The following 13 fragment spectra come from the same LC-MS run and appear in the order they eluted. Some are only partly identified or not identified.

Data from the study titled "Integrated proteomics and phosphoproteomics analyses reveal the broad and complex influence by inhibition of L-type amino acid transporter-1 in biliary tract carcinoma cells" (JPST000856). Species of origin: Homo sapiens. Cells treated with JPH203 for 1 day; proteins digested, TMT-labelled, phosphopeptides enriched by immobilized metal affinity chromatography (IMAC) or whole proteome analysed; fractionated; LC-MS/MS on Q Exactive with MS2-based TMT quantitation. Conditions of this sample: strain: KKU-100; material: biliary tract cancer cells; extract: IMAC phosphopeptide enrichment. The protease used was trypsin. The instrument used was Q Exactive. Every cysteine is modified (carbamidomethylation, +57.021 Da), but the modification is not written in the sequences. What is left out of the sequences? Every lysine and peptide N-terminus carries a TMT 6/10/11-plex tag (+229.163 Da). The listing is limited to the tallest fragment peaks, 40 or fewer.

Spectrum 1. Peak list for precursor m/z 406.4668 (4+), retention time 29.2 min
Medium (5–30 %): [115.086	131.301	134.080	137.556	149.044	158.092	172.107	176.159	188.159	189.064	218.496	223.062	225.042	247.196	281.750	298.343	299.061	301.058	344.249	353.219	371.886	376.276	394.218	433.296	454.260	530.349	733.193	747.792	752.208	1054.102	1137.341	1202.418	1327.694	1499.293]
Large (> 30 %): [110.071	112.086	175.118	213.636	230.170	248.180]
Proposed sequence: unassigned

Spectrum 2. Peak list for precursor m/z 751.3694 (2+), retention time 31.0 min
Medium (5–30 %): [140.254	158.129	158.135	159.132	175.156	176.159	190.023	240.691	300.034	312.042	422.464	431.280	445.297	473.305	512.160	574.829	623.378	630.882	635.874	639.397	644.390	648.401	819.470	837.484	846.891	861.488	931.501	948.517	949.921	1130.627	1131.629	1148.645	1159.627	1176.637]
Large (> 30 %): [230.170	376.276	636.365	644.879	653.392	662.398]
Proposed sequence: SRYS(+79.97)RS(+79.97)K (favoured, 70%); SRY(+79.97)SRS(+79.97)K (outside chance, 10%); S(+79.97)RYSRS(+79.97)K (outside chance, 5%)
The site of the modification is ambiguous.
From protein: Serine/arginine-rich splicing factor 2 (SRSF2, Q01130)
Peak assignments (best match): y1+ at 376.276 | b2+ at 473.305 | b3+ at 636.365 | y2-H3PO4+ at 445.297 | b5-H3PO4+ at 861.488 | tag ion at 230.170

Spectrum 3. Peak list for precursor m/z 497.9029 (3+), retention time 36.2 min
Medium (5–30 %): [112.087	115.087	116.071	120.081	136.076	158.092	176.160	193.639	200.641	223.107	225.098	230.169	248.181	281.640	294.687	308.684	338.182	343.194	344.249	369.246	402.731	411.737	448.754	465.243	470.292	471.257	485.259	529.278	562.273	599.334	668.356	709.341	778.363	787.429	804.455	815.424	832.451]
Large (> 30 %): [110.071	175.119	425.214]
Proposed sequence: RTES(+79.97)FHSYR (secure, 99%)
Molecular formula: C59[13C]4H96N18[15N]O21P
Monoisotopic mass: 1490.6870 Da
Share of listed intensity explained: 69%
Bonds covered: 7 of 8
From protein: BTB/POZ domain-containing protein KCTD3 (KCTD3, Q9Y597)
Residues the ladder does not order: T2-E3
Peak assignments: y1+ at 175.119 | y2+ at 338.182 | y3+ at 425.214 | y4+ at 562.273 | y4++ at 281.640 | y5+ at 709.341 | b1++ at 193.639 | b3++ at 308.684 | y1-NH3+ at 158.092 | y6-H3PO4+ at 778.363 | b2-NH3+ at 470.292 | b3-NH3+ at 599.334 | b4-H3PO4++ at 343.194 | b5-H3PO4+ at 832.451 | b6-H3PO4++ at 485.259 | precursor-H3PO4+++ at 465.243 | internal-HS at 225.098 | imm H at 110.071 | imm R-NH3 at 112.087 | imm F at 120.081 | imm Y at 136.076 | tag ion at 230.169

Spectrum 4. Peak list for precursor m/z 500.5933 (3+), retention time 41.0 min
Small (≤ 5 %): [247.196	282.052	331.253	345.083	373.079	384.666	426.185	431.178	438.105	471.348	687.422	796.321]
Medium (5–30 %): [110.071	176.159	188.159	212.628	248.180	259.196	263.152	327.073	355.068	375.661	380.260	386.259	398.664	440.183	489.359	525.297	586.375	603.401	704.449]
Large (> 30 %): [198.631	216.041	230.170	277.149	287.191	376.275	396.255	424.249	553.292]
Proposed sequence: GHEY(+79.97)TNIK (secure, 99%)
Molecular formula: C58[13C]8H105N14[15N]2O21P
Monoisotopic mass: 1498.7587 Da
Share of listed intensity explained: 84%
Bonds covered: 7 of 7
From protein: Tyrosine-protein phosphatase non-receptor type 11 (PTPN11, Q06124)
Residues the ladder does not order: none
Peak assignments: y1+ at 376.275 | y2+ at 489.359 | y3+ at 603.401 | y4+ at 704.449 | b1+ at 287.191 | b2+ at 424.249 | b2++ at 212.628 | b3+ at 553.292 | b3++ at 277.149 | b4+ at 796.321 | b4++ at 398.664 | y2-H2O+ at 471.348 | y3-NH3+ at 586.375 | y4-NH3+ at 687.422 | b5-H2O++ at 440.183 | a1+ at 259.196 | a2+ at 396.255 | a3+ at 525.297 | internal-Y(+79.97)T-H2O at 327.073 | internal-Y(+79.97)T at 345.083 | internal-EY(+79.97)-H2O at 355.068 | internal-EY(+79.97) at 373.079 | imm H at 110.071 | imm Y(ph) at 216.041 | tag ion at 230.170

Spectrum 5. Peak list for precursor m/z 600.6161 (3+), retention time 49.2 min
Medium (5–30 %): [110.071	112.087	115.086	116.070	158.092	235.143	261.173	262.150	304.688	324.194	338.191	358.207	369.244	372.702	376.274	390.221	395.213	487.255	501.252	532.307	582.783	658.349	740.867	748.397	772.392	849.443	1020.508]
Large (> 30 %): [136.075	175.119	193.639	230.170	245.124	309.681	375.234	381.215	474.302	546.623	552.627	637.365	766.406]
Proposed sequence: RYS(+79.97)GNM(+15.99)EYVISR (secure, 99%)
Molecular formula: C71[13C]4H120N20[15N]O26PS
Monoisotopic mass: 1798.8276 Da
Share of listed intensity explained: 63%
Bonds covered: 7 of 11
From protein: Serine/threonine-protein kinase LATS1 (LATS1, O95835)
Residues the ladder does not order: Y2-M6
Peak assignments: y1+ at 175.119 | y2+ at 262.150 | y3+ at 375.234 | y4+ at 474.302 | y5+ at 637.365 | y6+ at 766.406 | b1++ at 193.639 | y1-NH3+ at 158.092 | y2-NH3+ at 245.124 | y3-NH3+ at 358.207 | y6-H2O+ at 748.397 | y7-CH4SO+ at 849.443 | y9-CH4SO+ at 1020.508 | b2-NH3+ at 532.307 | b3-H3PO4++ at 309.681 | b4-H3PO4++ at 338.191 | b5-H3PO4++ at 395.213 | imm R-NH3 at 112.087 | imm Y at 136.075 | tag ion at 230.170

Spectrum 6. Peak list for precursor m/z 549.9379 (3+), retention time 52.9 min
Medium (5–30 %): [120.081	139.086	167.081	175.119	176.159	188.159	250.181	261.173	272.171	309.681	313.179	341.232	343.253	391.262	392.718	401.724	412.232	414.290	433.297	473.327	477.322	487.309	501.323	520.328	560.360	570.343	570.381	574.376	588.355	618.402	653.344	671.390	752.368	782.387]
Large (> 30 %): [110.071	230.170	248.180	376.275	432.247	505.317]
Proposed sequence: SRSSS(+79.97)S(+79.97)PPPK (outside chance, 25%); S(+79.97)RSSSS(+79.97)PPPK (outside chance, 20%); SRSS(+79.97)SS(+79.97)PPPK (outside chance, 10%); SRS(+79.97)SSS(+79.97)PPPK (outside chance, 10%)
The site of the modification is ambiguous.
Peak assignments (best match): y1+ at 376.275 | y2+ at 473.327 | y3+ at 570.381 | tag ion at 230.170

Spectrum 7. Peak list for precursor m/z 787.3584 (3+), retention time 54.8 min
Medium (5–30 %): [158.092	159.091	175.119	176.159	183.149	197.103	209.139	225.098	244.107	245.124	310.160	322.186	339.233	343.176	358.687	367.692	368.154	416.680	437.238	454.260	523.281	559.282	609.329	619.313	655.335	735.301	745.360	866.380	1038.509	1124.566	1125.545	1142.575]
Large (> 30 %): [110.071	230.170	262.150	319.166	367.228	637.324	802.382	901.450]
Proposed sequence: HSS(+79.97)NPPLESHVGWVM(+15.99)DSR (probable, 85%)
Molecular formula: C95[13C]4H152N28[15N]O34PS
Monoisotopic mass: 2359.0619 Da
Share of listed intensity explained: 84%
Bonds covered: 7 of 17
From protein: La-related protein 1 (LARP1, Q6PKG0)
Residues the ladder does not order: S3-N4, P6-V11, G12-D16
Peak assignments: y1+ at 175.119 | y2+ at 262.150 | y7+ at 866.380 | b1+ at 367.228 | b2+ at 454.260 | b4+ at 735.301 | b4++ at 368.154 | b5++ at 416.680 | y1-NH3+ at 158.092 | y2-NH3+ at 245.124 | y5-CH4SO+ at 559.282 | y6-CH4SO+ at 745.360 | y7-CH4SO+ at 802.382 | y8-CH4SO+ at 901.450 | y9-CH4SO+ at 1038.509 | y10-CH4SO+ at 1125.545 | b3-H3PO4+ at 523.281 | b4-H3PO4+ at 637.324 | b4-H3PO4++ at 319.166 | b5-H3PO4++ at 367.692 | a1+ at 339.233 | internal-SH-CO at 197.103 | internal-SH at 225.098 | internal-GW at 244.107 | internal-VGW at 343.176 | internal-PPLE at 437.238 | imm H at 110.071 | imm W at 159.091 | tag ion at 230.170

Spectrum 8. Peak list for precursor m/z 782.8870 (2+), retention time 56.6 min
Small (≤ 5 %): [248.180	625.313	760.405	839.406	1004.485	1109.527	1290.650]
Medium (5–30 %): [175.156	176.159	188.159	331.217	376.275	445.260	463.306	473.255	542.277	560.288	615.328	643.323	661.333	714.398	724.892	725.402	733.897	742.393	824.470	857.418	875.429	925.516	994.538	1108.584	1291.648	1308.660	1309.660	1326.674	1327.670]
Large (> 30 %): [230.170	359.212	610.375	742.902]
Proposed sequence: ENS(+79.97)TVDFSK (uncertain, 50%); ENST(+79.97)VDFSK (uncertain, 45%)
The site of the modification is ambiguous.
Peak assignments (best match): y1+ at 376.275 | y2+ at 463.306 | y3+ at 610.375 | y4+ at 725.402 | y5+ at 824.470 | y6+ at 925.516 | b1+ at 359.212 | b2+ at 473.255 | y7-H3PO4+ at 994.538 | y8-H3PO4+ at 1108.584 | b3-H3PO4+ at 542.277 | b4-H3PO4+ at 643.323 | b5-H3PO4+ at 742.393 | b6-H3PO4+ at 857.418 | b7-H3PO4+ at 1004.485 | a1+ at 331.217 | a2+ at 445.260 | precursor-H3PO4++ at 733.897 | tag ion at 230.170

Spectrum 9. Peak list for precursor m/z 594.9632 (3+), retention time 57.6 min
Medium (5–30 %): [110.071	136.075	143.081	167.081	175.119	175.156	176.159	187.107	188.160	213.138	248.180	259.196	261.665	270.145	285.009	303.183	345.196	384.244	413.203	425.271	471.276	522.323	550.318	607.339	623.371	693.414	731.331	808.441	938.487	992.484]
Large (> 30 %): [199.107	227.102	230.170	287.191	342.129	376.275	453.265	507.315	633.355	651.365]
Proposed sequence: GPS(+79.97)PTPEDVSMK (favoured, 70%); GPSPT(+79.97)PEDVSMK (outside chance, 25%)
The site of the modification is ambiguous.
From protein: G2/mitotic-specific cyclin-B2 (CCNB2, O95067)
Peak assignments (best match): y1+ at 376.275 | y2+ at 507.315 | y4+ at 693.414 | y5+ at 808.441 | b1+ at 287.191 | b2+ at 384.244 | b3-H3PO4+ at 453.265 | b4-H3PO4+ at 550.318 | b5-H3PO4+ at 651.365 | b5-H2O+ at 731.331 | b8-H3PO4+ at 992.484 | a1+ at 259.196 | internal-VS at 187.107 | internal-PT at 199.107 | internal-PE at 227.102 | internal-PED at 342.129 | tag ion at 230.170

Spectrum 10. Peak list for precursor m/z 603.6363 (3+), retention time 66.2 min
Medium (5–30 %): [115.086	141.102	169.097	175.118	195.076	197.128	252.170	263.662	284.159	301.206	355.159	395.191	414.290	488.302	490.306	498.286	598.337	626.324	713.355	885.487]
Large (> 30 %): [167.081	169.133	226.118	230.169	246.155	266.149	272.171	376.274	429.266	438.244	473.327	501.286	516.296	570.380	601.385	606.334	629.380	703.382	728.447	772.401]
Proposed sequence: ALSSDS(+79.97)ILSPAPDAR (probable, 90%)
Molecular formula: C71[13C]4H127N19[15N]O29P
Monoisotopic mass: 1807.8920 Da
Share of listed intensity explained: 31%
Bonds covered: 7 of 14
From protein: Mitotic interactor and substrate of PLK1 (MISP, Q8IVT2)
Residues the ladder does not order: S3-D5, S6-L8, P10-D13
Peak assignments: y1+ at 175.118 | y2+ at 246.155 | y6+ at 626.324 | y7+ at 713.355 | b1+ at 301.206 | b2+ at 414.290 | b5+ at 703.382 | b6-H3PO4+ at 772.401 | b7-H3PO4+ at 885.487 | a3+ at 473.327 | internal-PAP at 266.149 | internal-APDA at 355.159 | tag ion at 230.169

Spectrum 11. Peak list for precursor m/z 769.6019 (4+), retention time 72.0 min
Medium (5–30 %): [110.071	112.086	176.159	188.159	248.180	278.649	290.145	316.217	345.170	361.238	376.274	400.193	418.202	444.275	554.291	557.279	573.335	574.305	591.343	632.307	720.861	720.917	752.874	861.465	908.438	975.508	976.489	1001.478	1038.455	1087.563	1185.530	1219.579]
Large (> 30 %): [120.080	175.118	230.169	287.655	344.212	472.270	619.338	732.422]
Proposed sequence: NQFLENEDTKFS(+79.97)LS(+79.97)DDQRDR (uncertain, 50%); NQFLENEDT(+79.97)KFSLS(+79.97)DDQRDR (outside chance, 25%); NQFLENEDT(+79.97)KFS(+79.97)LSDDQRDR (outside chance, 20%)
The site of the modification is ambiguous.
From protein: Ankyrin repeat domain-containing protein 11 (ANKRD11, Q6UB99)
Peak assignments (best match): y1+ at 175.118 | y2+ at 290.145 | y4+ at 574.305 | y4++ at 287.655 | y5++ at 345.170 | b1+ at 344.212 | b2+ at 472.270 | b3+ at 619.338 | b4+ at 732.422 | b5+ at 861.465 | b6+ at 975.508 | b8+ at 1219.579 | y4-NH3+ at 557.279 | y4-H2O++ at 278.649 | a1+ at 316.217 | a2+ at 444.275 | a3+ at 591.343 | internal-DQR at 400.193 | imm R-NH3 at 112.086 | imm F at 120.080 | tag ion at 230.169

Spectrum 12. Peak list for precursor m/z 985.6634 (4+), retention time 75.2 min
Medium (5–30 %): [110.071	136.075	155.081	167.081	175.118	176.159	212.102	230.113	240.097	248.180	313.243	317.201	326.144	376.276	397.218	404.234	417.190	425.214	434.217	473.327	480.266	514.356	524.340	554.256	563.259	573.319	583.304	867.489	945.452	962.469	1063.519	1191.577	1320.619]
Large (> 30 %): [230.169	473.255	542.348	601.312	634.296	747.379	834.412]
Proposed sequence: no reliable match

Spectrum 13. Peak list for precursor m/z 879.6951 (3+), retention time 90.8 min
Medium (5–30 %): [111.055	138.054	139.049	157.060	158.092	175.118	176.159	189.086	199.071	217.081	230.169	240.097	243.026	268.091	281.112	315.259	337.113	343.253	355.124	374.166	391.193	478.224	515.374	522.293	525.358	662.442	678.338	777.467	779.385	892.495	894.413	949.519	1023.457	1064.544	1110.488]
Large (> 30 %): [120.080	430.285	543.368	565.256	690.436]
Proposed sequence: LSLFSDGDS(+79.97)S(+79.97)ESEDTLSSSER (probable, 90%)
Molecular formula: C98[13C]4H164N25[15N]O51P2
Monoisotopic mass: 2636.0619 Da
Share of listed intensity explained: 87%
Bonds covered: 17 of 20
From protein: Serine/threonine-protein kinase VRK3 (VRK3, Q8IV63)
Residues the ladder does not order: S9-E11, S19-E20
Peak assignments: y1+ at 175.118 | y3+ at 391.193 | y4+ at 478.224 | y5+ at 565.256 | y6+ at 678.338 | y7+ at 779.385 | y8+ at 894.413 | y9+ at 1023.457 | y10+ at 1110.488 | b1+ at 343.253 | b2+ at 430.285 | b3+ at 543.368 | b4+ at 690.436 | b5+ at 777.467 | b6+ at 892.495 | b7+ at 949.519 | b8+ at 1064.544 | y1-NH3+ at 158.092 | y3-NH3+ at 374.166 | b3-H2O+ at 525.358 | a1+ at 315.259 | a3+ at 515.374 | a4+ at 662.442 | internal-ES-CO at 189.086 | internal-ES-H2O at 199.071 | internal-ES at 217.081 | imm F at 120.080 | tag ion at 230.169